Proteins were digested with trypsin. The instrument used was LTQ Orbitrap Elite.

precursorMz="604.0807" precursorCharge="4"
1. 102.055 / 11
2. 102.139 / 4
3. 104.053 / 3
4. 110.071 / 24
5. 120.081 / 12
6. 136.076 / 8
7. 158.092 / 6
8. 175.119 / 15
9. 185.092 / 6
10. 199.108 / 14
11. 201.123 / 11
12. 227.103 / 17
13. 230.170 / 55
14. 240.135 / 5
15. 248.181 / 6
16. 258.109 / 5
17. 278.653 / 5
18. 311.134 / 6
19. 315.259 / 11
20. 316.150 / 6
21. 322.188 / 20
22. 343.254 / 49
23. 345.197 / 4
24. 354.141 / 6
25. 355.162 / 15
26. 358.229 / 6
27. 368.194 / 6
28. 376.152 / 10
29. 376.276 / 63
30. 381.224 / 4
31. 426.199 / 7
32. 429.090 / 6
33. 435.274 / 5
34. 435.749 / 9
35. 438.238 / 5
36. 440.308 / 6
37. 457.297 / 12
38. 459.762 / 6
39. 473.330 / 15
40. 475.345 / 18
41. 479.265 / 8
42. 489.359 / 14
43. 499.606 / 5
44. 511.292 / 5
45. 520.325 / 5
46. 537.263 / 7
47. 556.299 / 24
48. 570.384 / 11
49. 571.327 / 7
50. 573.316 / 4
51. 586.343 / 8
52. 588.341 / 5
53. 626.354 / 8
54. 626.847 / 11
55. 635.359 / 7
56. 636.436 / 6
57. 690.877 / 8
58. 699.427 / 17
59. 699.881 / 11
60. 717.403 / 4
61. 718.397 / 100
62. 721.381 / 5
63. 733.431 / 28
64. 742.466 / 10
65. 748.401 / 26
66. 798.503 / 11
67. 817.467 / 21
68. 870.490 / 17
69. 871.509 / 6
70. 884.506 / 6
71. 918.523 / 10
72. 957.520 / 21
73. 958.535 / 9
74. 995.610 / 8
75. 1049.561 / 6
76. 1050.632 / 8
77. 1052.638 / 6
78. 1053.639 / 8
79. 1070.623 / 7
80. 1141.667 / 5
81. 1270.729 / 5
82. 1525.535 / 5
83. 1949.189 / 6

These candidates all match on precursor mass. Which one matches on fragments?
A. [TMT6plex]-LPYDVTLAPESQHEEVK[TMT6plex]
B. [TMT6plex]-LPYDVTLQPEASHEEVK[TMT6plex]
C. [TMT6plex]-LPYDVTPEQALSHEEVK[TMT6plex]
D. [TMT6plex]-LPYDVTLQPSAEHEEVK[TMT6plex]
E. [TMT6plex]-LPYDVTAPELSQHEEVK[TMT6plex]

C; [TMT6plex]-LPYDVTPEQALSHEEVK[TMT6plex].

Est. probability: 0.99
Assignments: imm. E at 102.055, imm. H at 110.071, imm. Y at 136.076, internal TP at 199.108, internal VT at 201.123, internal PE at 227.103, tag ion at 230.170, internal EQ at 258.109, a1 at 315.259, internal DVT at 316.150, b1 at 343.254, internal SHE at 354.141, internal PEQ at 355.162, internal PYD at 376.152, y1 at 376.276, y8+++ at 381.224, internal PEQA at 426.199, y5++ at 435.749, b2 at 440.308, y2 at 475.345, y6++ at 479.265, y8++ at 571.327, y9-H2O++ at 626.354, y9-NH3++ at 626.847, y9++ at 635.359, y10-H2O++ at 690.877, y10++ at 699.881, b4 at 718.397, y4 at 733.431, y11++ at 748.401, b5 at 817.467, y5 at 870.490, b6 at 918.523, y6 at 957.520, y7 at 1070.623